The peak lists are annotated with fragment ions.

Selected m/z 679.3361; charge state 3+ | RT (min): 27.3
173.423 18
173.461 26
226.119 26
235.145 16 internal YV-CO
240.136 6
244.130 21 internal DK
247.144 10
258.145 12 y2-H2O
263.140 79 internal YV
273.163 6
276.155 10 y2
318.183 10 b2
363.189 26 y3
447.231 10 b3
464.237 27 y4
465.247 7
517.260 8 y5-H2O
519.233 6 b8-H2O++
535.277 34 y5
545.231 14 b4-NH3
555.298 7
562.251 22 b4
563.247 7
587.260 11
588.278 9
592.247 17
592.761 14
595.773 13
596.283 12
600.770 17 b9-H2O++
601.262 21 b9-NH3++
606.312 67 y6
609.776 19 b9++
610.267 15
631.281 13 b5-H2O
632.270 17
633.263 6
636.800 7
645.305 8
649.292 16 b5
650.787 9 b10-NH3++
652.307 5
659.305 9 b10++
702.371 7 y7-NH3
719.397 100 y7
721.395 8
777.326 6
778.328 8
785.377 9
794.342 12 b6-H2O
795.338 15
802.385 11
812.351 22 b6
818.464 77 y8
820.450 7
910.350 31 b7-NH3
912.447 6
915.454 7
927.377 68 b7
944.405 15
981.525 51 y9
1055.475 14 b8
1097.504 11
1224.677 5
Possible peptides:
#1 [Delta:H(2)C(2)]-KYEDSYDKYVLAATSEK [90%]
Theoretical neutral mass: 2034.9786 Da | Matched intensity: 71% | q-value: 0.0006 | Protein's organism: Fusobacterium nucleatum | Precursor neutral mass: 2034.986 Da | Order not fixed by the main ion series: K1-Y2, E16-K17

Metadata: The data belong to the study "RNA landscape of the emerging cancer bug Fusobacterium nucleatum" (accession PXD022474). Sampled organism(s): Fusobacterium nucleatum subsp. nucleatum ATCC 23726. The sample: strain: ATCC 23726. Peptides were generated by digestion with trypsin. Peptides were fragmented with HCD and the spectra were recorded on Orbitrap Fusion.